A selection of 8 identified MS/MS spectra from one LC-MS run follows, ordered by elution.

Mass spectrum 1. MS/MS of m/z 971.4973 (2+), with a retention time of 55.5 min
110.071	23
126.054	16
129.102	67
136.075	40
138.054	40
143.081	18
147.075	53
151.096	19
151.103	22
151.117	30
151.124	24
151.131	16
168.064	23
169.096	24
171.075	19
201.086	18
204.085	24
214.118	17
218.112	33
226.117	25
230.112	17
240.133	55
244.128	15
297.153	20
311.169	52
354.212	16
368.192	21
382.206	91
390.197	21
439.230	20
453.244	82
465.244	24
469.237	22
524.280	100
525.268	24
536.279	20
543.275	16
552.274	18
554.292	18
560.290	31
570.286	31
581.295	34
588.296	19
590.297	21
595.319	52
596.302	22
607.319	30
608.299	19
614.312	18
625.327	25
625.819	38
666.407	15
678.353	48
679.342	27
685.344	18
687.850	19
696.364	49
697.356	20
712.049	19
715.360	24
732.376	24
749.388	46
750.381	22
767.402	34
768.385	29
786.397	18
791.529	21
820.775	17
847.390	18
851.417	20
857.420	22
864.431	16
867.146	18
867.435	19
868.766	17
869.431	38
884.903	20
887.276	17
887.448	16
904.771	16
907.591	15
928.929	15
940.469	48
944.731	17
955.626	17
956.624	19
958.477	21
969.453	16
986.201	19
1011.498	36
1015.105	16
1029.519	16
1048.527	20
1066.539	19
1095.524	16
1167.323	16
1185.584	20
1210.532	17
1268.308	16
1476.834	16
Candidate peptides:
1. AAAPAAAATAPTTAATTAATAAQ (0.99)
Residues whose order the peaks leave open: P11-T13, A14-A19, T20-A21
Assigned peaks:
147.08	y1
218.11	y2
390.20	y4
143.08	b2
214.12	b3
311.17	b4
382.21	b5
453.24	b6
524.28	b7
595.32	b8
696.36	b9
767.40	b10
1066.54	b13
201.09	y2-NH3
678.35	b9-H2O
749.39	b10-H2O
1048.53	b13-H2O
354.21	a5
226.12	internal AAT-H2O
240.13	internal AAP
244.13	internal AAT
543.28	internal PTTAAT

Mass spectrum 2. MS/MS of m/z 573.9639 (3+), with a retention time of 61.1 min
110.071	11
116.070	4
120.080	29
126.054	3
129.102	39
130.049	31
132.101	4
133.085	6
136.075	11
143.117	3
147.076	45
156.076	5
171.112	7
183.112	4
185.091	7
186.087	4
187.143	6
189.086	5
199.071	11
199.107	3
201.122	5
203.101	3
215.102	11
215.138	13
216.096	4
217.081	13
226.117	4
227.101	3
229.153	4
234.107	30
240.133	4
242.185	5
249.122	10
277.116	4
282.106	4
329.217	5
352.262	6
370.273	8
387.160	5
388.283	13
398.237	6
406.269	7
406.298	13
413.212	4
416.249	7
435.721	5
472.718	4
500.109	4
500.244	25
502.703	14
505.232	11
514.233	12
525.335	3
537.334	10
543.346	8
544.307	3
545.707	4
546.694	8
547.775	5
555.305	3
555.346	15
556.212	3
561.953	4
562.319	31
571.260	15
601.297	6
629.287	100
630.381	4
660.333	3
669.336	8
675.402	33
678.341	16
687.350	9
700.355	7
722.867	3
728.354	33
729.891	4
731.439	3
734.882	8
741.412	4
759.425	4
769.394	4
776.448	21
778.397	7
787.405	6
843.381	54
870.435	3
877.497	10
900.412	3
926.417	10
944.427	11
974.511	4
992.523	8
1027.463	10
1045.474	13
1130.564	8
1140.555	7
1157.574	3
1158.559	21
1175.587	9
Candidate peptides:
1. DRDLEVDTTLKSLSQ (0.99)
Residues whose order the peaks leave open: D1-D3, K11-S12
Assigned peaks:
147.08	y1
234.11	y2
562.32	y5
675.40	y6
776.45	y7
877.50	y8
992.52	y9
387.16	b3
500.24	b4
629.29	b5
728.35	b6
843.38	b7
944.43	b8
472.72	b8++
1045.47	b9
1158.56	b10
687.35	b12++
787.41	b14++
130.05	y1-NH3
216.10	y2-H2O
217.08	y2-NH3
544.31	y5-H2O
759.43	y7-NH3
974.51	y9-H2O
926.42	b8-H2O
1027.46	b9-H2O
514.23	b9-H2O++
1140.56	b10-H2O
678.34	b12-H2O++
734.88	b13-H2O++
778.40	b14-H2O++
700.36	a6
1130.56	a10
183.11	internal SL-H2O
185.09	internal TT-H2O
187.14	internal TL-CO
201.12	internal SL
203.10	internal TT
215.10	internal VD
215.14	internal TL
242.19	internal LK
329.22	internal LKS
416.25	internal KSLS

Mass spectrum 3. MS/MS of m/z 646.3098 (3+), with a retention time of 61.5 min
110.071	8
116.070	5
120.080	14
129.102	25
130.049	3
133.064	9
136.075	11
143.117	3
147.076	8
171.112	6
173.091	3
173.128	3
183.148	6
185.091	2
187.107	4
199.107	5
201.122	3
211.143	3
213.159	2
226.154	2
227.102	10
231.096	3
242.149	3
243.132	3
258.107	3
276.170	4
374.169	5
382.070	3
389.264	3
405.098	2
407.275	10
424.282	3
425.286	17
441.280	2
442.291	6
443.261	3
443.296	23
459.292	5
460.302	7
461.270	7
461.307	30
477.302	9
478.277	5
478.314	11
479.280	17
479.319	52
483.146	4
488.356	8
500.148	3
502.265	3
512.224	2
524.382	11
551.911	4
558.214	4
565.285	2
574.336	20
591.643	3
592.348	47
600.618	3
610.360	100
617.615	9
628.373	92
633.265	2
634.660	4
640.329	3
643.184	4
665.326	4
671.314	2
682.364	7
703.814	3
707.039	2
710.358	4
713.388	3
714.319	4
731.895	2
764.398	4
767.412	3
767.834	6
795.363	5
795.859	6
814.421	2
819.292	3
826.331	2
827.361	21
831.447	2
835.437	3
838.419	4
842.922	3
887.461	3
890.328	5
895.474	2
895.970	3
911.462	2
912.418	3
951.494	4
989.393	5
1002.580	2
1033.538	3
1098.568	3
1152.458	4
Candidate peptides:
1. IGIPEFKYVANM(+15.99)HGDET (0.90)
Residues whose order the peaks leave open: P4-E5, F6-K7, N11-M12, H13-T17
Assigned peaks:
558.21	y5
819.29	y7
890.33	y8
989.39	y9
1152.46	y10
714.32	y12++
827.36	y14++
551.91	y14+++
912.42	y16++
171.11	b2
231.10	y2-H2O
826.33	y8-CH4SO
795.36	y14-CH4SO++
143.12	a2
110.07	Imm-H
120.08	Imm-F
136.08	Imm-Y
795.86	y14-CH4SO++ isotope

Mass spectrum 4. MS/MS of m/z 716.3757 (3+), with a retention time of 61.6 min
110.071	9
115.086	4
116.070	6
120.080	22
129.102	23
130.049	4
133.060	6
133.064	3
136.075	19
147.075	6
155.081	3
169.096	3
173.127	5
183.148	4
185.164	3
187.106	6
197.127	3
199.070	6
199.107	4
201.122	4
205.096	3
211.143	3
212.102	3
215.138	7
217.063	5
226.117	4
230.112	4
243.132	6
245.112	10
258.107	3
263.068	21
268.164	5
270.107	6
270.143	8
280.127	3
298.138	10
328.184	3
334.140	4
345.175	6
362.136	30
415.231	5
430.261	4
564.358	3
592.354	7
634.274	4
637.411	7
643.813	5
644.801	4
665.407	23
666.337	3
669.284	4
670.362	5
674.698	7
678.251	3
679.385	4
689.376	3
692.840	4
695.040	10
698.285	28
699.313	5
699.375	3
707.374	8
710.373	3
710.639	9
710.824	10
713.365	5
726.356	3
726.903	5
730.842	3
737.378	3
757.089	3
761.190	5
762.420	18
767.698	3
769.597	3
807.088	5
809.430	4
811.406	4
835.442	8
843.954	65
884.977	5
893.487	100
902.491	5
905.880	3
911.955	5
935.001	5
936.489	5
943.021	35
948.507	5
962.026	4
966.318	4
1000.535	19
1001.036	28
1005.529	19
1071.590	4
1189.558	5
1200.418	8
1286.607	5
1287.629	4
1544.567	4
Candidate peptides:
1. M(+15.99)DVVYALKRQGRTLYGFGG (0.99)
Residues whose order the peaks leave open: R9-G16
Assigned peaks:
133.06	y2
280.13	y3
670.36	y12++
726.90	y13++
762.42	y14++
843.95	y15++
893.49	y16++
943.02	y17++
1000.54	y18++
263.07	b2
362.14	b3
936.49	b8
835.44	y15-NH3++
884.98	y16-NH3++
199.07	b2-CH4SO
298.14	b3-CH4SO
334.14	a3
695.04	precursor-CH4SO+++
710.37	precursor-H2O+++
197.13	internal TL-H2O
205.10	internal GF
215.14	internal TL
120.08	Imm-F
136.08	Imm-Y
1001.04	y18++ isotope

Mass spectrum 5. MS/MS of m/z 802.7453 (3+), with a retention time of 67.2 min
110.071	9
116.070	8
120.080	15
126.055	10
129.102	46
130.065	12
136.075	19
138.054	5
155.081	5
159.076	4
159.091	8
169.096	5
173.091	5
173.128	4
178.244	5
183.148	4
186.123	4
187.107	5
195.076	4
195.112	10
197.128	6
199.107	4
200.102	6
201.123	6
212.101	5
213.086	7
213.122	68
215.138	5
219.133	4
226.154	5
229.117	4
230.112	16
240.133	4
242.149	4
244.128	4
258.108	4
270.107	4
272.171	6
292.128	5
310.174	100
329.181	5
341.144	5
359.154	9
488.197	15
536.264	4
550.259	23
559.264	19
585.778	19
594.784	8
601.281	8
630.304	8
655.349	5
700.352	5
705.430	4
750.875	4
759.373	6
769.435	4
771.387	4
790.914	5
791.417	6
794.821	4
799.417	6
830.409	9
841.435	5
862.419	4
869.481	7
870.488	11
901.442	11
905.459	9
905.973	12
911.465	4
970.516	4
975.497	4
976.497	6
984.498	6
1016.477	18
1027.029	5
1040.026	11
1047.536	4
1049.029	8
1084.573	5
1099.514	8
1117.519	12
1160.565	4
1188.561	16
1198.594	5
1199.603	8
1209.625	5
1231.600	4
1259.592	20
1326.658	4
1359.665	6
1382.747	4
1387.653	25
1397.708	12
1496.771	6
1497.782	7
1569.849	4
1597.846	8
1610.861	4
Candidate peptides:
1. TQEEIVAKVREVSQPDWTPPP (0.99)
Residues whose order the peaks leave open: T1-Q2, K8-V12, S13-Q14, P15-D16, W17-T18
Assigned peaks:
116.07	y1
213.12	y2
310.17	y3
230.11	b2
359.15	b3
488.20	b4
601.28	b5
700.35	b6
771.39	b7
1382.75	b12
1597.85	b14
905.46	b16++
1049.03	b18++
195.11	y2-H2O
212.10	b2-H2O
213.09	b2-NH3
341.14	b3-H2O
790.91	b14-NH3++
1040.03	b18-H2O++
1569.85	a14
159.09	Imm-W
791.42	b14-NH3++ isotope
Probable second peptide in the scan: DLRSWTAADTAAQIS/2 at m/z 803.40, with y2 219.13, b2 229.12, b6 759.37, b7 830.41, b8 901.44, b9 1016.48, b10 1117.52, b11 1188.56, b12 1259.59, b13 1387.65

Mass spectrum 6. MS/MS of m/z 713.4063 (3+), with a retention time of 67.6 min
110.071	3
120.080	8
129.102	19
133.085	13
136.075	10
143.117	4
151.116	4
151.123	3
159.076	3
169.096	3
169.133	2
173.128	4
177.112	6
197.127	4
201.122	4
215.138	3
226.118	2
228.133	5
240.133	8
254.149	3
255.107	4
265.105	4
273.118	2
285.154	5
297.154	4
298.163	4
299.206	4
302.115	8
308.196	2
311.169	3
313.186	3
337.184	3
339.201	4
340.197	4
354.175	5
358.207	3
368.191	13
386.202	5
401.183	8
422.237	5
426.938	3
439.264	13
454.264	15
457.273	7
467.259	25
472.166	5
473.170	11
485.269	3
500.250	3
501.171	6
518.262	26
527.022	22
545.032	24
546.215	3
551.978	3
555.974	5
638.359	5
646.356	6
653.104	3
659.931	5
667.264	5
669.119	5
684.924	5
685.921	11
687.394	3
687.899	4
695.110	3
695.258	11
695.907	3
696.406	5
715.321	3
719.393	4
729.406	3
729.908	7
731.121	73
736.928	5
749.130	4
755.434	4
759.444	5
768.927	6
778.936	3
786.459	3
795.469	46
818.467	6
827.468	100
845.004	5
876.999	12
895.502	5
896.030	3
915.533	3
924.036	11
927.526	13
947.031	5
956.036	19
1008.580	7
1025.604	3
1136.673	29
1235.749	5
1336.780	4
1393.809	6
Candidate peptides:
1. GGIGTVPVGRVETGVLKPGM(+15.99)VV (0.90)
Residues whose order the peaks leave open: G1-I3, G9-T13, G14-V15, P18-V22
Assigned peaks:
518.26	y5
646.36	y6
759.44	y7
915.53	y9
729.41	y14++
778.94	y15++
827.47	y16++
877.00	y17++
927.53	y18++
956.04	y19++
228.13	b3
285.15	b4
386.20	b5
485.27	b6
454.26	y5-CH4SO
1336.78	y13-CH4SO
1393.81	y14-CH4SO
795.47	y16-CH4SO++
818.47	y16-H2O++
845.00	y17-CH4SO++
924.04	y19-CH4SO++
947.03	y19-H2O++
368.19	b5-H2O
467.26	b6-H2O
358.21	a5
457.27	a6
254.15	internal PVG
302.12	internal PGM(+15.99)
401.18	internal PGM(+15.99)V
638.36	internal PVGRVE

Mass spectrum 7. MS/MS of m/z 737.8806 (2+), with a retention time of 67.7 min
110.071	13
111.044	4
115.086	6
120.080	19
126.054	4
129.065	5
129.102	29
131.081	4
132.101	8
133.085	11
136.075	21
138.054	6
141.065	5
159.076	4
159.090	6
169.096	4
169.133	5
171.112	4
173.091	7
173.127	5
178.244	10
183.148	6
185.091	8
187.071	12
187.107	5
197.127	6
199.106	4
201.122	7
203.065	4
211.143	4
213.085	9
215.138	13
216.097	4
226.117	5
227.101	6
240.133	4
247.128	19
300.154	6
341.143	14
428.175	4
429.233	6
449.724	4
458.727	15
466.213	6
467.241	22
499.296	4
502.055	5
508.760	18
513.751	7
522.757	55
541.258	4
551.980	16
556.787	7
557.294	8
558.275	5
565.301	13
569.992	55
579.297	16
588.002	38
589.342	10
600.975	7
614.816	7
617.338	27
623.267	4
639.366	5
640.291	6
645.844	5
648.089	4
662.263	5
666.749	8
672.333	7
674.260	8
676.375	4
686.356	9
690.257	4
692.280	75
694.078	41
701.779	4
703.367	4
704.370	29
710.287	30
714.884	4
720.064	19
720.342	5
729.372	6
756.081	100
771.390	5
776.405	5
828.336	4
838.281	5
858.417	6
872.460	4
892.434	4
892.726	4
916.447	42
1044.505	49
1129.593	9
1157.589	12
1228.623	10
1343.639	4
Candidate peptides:
1. PSRYISPDQLADL (0.99)
Residues whose order the peaks leave open: P1-S2, R3-I5, P7-D8
Assigned peaks:
132.10	y1
247.13	y2
771.39	y7
858.42	y8
185.09	b2
617.34	b5
704.37	b6
916.45	b8
458.73	b8++
1044.51	b9
522.76	b9++
1157.59	b10
579.30	b10++
1228.62	b11
614.82	b11++
672.33	b12++
300.15	y3-H2O
686.36	b6-H2O
449.72	b8-H2O++
513.75	b9-H2O++
589.34	a5
676.38	a6
1129.59	a10
341.14	internal PDQ
428.18	internal SPDQ
640.29	internal PDQLAD
136.08	Imm-Y

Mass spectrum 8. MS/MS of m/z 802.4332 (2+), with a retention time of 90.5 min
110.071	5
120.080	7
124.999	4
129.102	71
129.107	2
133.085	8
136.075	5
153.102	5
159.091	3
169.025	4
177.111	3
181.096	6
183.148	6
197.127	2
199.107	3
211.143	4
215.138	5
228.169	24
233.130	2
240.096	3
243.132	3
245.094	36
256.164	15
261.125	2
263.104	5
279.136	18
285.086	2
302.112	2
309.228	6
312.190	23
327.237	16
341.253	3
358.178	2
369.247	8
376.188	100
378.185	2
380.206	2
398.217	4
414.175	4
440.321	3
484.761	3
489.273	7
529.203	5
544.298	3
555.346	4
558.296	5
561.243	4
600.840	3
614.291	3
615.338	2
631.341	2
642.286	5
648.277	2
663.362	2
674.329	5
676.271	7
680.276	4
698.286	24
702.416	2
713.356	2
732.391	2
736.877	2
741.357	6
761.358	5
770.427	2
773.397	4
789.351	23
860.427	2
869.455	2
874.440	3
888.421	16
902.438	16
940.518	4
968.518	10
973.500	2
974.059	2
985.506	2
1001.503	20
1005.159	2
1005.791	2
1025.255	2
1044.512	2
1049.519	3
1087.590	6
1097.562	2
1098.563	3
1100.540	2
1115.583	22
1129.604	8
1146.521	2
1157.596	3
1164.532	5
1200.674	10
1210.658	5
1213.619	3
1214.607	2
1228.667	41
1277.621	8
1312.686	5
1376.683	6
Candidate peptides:
1. VKVLDFEHFLPM(+15.99)L (0.99)
Residues whose order the peaks leave open: V1-K2
Assigned peaks:
279.14	y2
376.19	y3
489.27	y4
773.40	y6
902.44	y7
1164.53	y9
1277.62	y10
1376.68	y11
228.17	b2
327.24	b3
440.32	b4
555.35	b5
702.42	b6
968.52	b8
484.76	b8++
1115.58	b9
558.30	b9++
1228.67	b10
663.36	b11++
736.88	b12++
215.14	y2-CH4SO
261.13	y2-H2O
312.19	y3-CH4SO
358.18	y3-H2O
985.51	y8-CH4SO
1100.54	y9-CH4SO
1146.52	y9-H2O
1213.62	y10-CH4SO
1312.69	y11-CH4SO
211.14	b2-NH3
309.23	b3-H2O
1097.56	b9-H2O
1098.56	b9-NH3
1210.66	b10-H2O
940.52	a8
1087.59	a9
1200.67	a10
770.43	precursor-CH4SO++
245.09	internal PM(+15.99)
341.25	internal KVL
398.22	internal HFL
414.18	internal FEH
529.20	internal DFEH
561.24	internal FEHF
110.07	Imm-H
120.08	Imm-F

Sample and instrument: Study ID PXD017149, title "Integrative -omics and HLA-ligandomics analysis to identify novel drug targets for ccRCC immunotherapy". The specimen is from Homo sapiens. Sample details: material: tumor tissue; clinical group: clear cell renal cell carcinoma; extract: HLA class II peptides (Tü39 and L243 immunoprecipitation). Note that the peptides were measured with no protease digestion. For these measurements the instrument was LTQ Orbitrap and fragmentation was done by HCD.